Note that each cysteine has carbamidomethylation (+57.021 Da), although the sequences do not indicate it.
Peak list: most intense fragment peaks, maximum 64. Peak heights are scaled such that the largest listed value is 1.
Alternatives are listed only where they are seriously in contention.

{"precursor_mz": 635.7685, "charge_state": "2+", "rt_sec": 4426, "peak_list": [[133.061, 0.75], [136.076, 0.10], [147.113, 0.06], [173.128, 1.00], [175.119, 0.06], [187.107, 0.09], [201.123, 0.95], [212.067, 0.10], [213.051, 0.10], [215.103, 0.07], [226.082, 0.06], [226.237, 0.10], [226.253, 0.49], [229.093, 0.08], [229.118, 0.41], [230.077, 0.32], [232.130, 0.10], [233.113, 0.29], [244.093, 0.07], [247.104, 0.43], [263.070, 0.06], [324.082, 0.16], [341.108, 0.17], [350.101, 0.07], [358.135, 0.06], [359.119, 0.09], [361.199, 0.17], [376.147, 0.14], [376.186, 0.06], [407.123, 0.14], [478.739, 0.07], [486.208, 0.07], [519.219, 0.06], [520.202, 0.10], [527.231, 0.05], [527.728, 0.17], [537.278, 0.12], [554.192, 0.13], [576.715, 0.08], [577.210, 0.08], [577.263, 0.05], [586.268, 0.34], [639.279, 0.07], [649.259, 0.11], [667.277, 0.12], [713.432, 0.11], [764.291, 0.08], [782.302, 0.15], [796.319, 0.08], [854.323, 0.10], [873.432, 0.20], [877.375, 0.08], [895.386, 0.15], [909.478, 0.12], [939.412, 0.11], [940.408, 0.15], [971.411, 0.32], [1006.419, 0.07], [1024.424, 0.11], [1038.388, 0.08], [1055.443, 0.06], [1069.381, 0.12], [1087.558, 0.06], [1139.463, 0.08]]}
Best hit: DLFGSM[Oxidation]DIENN (prob. 0.99)
Modified residues: oxidation on M6; Molecular formula: C52H79N13O22S; Precursor error: +3.2 ppm; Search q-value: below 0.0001
Fragment matches:
201.123	a2+
133.061	y1+
247.104	y2+
229.118	b2+
230.077	y2-NH3+
895.386	b8+
782.302	b7+
376.147	y3+
407.123	int GSM[Oxidation]D
667.277	b6+
649.259	b6-H2O+
1024.424	b9+
359.119	y3-NH3+
229.093	y2-H2O+
877.375	b8-H2O+
764.291	b7-H2O+
350.101	int SM[Oxidation]D
1006.419	b9-H2O+
639.279	a6+
358.135	y3-H2O+
376.186	b3+

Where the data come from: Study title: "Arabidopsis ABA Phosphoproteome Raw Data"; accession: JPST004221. The sample comes from Arabidopsis thaliana. Sample conditions: strain: Col-0; genotype: wild type; material: root; treatment: abscisic acid (ABA); dose: 50 µM; time: 0 min; extract: phosphopeptide enrichment (HAMMOC). The peptides result from digestion with trypsin. Fragment spectra were generated by HCD and measured on Q Exactive.